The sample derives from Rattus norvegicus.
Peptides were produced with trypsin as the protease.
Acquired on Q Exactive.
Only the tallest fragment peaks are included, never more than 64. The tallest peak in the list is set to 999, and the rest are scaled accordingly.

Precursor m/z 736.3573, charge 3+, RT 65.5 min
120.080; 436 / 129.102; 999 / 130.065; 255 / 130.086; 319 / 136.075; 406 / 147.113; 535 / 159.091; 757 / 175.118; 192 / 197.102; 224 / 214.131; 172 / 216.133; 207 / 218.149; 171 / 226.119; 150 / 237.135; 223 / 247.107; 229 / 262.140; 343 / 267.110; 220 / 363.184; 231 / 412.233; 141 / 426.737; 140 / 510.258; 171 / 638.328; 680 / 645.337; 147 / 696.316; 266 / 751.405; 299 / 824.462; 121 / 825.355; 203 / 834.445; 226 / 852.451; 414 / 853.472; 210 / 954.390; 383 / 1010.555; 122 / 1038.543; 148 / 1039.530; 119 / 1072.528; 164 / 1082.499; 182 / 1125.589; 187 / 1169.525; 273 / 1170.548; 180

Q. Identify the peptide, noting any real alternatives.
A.
1. GRPTPEITWSKEEGEFTDK - almost certain, 99%

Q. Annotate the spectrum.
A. 147.113 y1, 262.140 y2, 363.184 y3, 510.258 y4, 696.316 y6, 825.355 y7, 954.390 y8, 1082.499 y9, 1169.525 y10, 214.131 b2, 412.233 b4, 638.328 b6, 751.405 b7, 852.451 b8, 426.737 b8(2+), 1038.543 b9, 1125.589 b10, 129.102 y1-18, 130.086 y1-17, 197.102 b2-17, 834.445 b8-18, 824.462 a8, 216.133 SK internal, 120.080 F immonium, 159.091 W immonium

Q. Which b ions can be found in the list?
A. b2, b4, b6, b7, b8, b9 and b10.

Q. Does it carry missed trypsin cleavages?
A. 1 in total, after K11.

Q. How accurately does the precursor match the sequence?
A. Theoretical m/z = 736.3587, thus error = -1.9 ppm.

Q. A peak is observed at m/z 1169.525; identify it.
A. The ion observed at m/z 1169.525 is y10. It represents the last 10 residues (SKEEGEFTDK), charge 1+.